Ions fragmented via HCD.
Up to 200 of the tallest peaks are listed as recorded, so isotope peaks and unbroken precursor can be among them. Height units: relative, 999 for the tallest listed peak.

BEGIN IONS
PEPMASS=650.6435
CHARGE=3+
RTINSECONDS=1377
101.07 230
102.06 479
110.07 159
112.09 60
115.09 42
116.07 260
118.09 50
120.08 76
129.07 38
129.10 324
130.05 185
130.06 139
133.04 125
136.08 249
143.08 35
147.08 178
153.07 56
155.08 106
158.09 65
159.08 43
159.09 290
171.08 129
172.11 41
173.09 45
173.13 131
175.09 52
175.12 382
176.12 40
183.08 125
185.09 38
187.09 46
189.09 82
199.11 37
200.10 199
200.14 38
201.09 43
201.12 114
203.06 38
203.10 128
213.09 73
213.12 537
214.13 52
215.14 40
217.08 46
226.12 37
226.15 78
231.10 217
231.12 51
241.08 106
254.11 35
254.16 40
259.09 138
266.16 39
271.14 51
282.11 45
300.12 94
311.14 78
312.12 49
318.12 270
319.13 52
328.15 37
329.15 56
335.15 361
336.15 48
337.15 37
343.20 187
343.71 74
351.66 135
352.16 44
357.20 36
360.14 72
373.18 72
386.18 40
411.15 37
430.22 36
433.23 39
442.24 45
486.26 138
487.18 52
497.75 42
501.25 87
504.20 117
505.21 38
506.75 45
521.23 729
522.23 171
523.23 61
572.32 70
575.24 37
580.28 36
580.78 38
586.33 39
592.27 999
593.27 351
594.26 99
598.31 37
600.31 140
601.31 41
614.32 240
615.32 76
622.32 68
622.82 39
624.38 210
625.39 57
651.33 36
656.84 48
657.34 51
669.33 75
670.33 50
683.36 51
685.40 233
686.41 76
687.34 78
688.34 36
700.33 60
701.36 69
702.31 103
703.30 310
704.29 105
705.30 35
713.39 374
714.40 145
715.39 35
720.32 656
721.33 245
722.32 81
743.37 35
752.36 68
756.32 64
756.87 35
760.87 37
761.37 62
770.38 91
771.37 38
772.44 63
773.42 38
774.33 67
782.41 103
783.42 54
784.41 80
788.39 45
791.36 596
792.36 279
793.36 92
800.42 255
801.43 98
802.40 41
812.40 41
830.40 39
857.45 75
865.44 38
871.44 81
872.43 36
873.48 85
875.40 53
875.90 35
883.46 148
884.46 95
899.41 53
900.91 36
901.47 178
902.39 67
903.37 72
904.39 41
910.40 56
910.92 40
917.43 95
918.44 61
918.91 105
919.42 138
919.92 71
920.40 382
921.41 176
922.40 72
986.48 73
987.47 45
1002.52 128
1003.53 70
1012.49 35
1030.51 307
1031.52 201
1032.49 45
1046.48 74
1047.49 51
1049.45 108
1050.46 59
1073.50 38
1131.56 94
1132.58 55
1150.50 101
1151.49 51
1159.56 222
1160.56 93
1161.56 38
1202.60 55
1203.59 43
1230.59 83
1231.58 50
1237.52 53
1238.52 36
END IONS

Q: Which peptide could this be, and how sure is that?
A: ISERQVSTEEAQAWC(cam)R
Reliability: 99%

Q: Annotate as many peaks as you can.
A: 175.12: y1 | 335.15: y2 | 521.23: y3 | 592.27: y4 | 720.32: y5 | 791.36: y6 | 920.40: y7 | 1049.45: y8 | 1150.50: y9 | 1237.52: y10 | 875.40: y14(2+) | 918.91: y15(2+) | 201.12: b2 | 486.26: b4 | 614.32: b5 | 713.39: b6 | 357.20: b6(2+) | 800.42: b7 | 901.47: b8 | 1030.51: b9 | 1159.56: b10 | 580.28: b10(2+) | 1230.59: b11 | 158.09: y1-NH3 | 318.12: y2-NH3 | 504.20: y3-NH3 | 575.24: y4-NH3 | 703.30: y5-NH3 | 774.33: y6-NH3 | 902.39: y7-H2O | 903.37: y7-NH3 | 910.40: y15-NH3(2+) | 782.41: b7-H2O | 883.46: b8-H2O | 442.24: b8-H2O(2+) | 506.75: b9-H2O(2+) | 173.13: a2 | 586.33: a5 | 685.40: a6 | 772.44: a7 | 873.48: a8 | 1002.52: a9 | 1131.56: a10 | 1202.60: a11 | 171.08: ST-H2O internal | 172.11: AQ-CO internal | 173.09: EA-CO internal | 183.08: EA-H2O internal | 189.09: ST internal | 200.10: AQ internal | 201.09: EA internal | 203.10: TE-CO internal | 213.09: TE-H2O internal | 217.08: SE internal | 231.10: TE internal | 241.08: EE-H2O internal | 259.09: EE internal | 271.14: AQA internal | 311.14: EAQ-H2O internal | 329.15: EAQ internal | 360.14: TEE internal | 373.18: SER internal | 386.18: QAW internal | 101.07: imm(Q) | 102.06: imm(E) | 112.09: imm(R-NH3) | 133.04: imm(C(cam)) | 159.09: imm(W) | 176.12: y1 isotope | 319.13: y2-NH3 isotope | 336.15: y2 isotope | 505.21: y3-NH3 isotope | 522.23: y3 isotope | 580.78: b10(2+) isotope | 593.27: y4 isotope | 615.32: b5 isotope | 714.40: b6 isotope | 721.33: y5 isotope | 792.36: y6 isotope | 793.36: y6 2nd isotope | 801.43: b7 isotope | 875.90: y14(2+) isotope | 884.46: b8-H2O isotope | 919.42: y15(2+) isotope | 919.92: y15(2+) 2nd isotope | 921.41: y7 isotope | 922.40: y7 2nd isotope | 1003.53: a9 isotope | 1031.52: b9 isotope | 1050.46: y8 isotope | 1132.58: a10 isotope | 1160.56: b10 isotope | 1161.56: b10 2nd isotope | 1203.59: a11 isotope | 1238.52: y10 isotope